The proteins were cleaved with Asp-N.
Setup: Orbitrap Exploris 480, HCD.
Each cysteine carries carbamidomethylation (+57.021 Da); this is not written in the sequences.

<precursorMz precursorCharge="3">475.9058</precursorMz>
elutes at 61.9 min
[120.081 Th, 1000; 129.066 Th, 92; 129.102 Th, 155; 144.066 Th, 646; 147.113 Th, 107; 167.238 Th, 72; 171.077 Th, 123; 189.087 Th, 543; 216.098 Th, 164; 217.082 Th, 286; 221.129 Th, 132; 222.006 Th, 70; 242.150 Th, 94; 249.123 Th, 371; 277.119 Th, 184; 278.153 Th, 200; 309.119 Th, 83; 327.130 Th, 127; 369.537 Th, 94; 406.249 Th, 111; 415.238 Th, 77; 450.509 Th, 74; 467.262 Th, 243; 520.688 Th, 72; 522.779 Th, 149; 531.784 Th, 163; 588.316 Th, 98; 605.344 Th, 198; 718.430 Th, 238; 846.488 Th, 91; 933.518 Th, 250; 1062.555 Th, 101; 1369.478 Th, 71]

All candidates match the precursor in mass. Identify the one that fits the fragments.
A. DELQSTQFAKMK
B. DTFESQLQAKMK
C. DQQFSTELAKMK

Candidate B.

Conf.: 99%
Matched peaks: 147.113 = y1; 278.153 = y2; 406.249 = y3; 605.344 = y5; 718.430 = y6; 846.488 = y7; 933.518 = y8; 467.262 = y8²⁺; 1062.555 = y9; 531.784 = y9²⁺; 217.082 = b2; 129.102 = y1-H2O; 588.316 = y5-NH3; 415.238 = y7-NH3²⁺; 522.779 = y9-H2O²⁺; 189.087 = a2; 216.098 = SQ internal; 221.129 = TF-CO internal; 242.150 = QL internal; 249.123 = TF internal; 277.119 = FE internal; 120.081 = immonium F